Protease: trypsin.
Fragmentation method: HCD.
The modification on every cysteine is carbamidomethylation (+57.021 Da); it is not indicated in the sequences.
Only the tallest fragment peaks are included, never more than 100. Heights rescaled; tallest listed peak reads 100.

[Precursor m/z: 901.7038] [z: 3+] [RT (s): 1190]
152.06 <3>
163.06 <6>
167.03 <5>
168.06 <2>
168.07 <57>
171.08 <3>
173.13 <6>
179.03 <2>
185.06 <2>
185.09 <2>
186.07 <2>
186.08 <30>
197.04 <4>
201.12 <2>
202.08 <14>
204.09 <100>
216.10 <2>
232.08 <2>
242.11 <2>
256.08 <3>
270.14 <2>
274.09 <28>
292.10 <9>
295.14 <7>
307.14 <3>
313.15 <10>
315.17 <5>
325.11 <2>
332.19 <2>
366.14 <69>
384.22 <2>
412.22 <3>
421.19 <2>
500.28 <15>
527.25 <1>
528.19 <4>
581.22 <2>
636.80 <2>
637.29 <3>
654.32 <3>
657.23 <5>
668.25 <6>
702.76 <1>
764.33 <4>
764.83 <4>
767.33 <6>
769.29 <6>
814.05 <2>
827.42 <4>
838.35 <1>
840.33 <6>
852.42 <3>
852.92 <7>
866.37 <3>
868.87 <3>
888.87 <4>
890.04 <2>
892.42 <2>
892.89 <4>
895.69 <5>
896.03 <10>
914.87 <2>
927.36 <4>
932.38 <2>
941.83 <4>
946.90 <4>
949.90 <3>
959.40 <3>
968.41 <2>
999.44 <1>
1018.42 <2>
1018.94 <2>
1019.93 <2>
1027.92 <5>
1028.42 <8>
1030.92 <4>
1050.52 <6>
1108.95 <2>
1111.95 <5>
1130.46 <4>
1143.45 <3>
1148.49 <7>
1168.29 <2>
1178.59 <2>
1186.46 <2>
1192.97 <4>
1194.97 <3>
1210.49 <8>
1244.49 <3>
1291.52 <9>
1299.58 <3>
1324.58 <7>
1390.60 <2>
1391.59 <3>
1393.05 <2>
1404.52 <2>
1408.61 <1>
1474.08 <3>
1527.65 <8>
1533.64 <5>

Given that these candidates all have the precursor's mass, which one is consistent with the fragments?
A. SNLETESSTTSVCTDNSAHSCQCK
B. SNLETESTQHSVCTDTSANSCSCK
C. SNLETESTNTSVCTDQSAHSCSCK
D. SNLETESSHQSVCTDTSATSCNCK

SNLETESSHQSVCTDTSATSCNCK, labeled D. Matched b and y ions by option: 5 for A, 5 for B, 5 for C and 21 for D.

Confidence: 99%
Assigned peaks:
b2-NH3: 185.06
b2: 202.08
y2: 307.14
b3: 315.17
y3: 421.19
b5-H2O: 527.25
y4: 581.22
y5: 668.25
y12++: 702.76
y6: 769.29
b15++: 838.35
y7: 840.33
b16++: 888.87
parent-H2O+++: 895.69
parent-NH3+++: 896.03
y8: 927.36
b17++: 932.38
b18-NH3++: 959.40
b9-NH3: 968.41
b19++: 1018.42
y9: 1028.42
y20++: 1130.46
y10: 1143.45
y21-NH3++: 1186.46
y21++: 1194.97
y11: 1244.49
b12: 1299.58
y12: 1404.52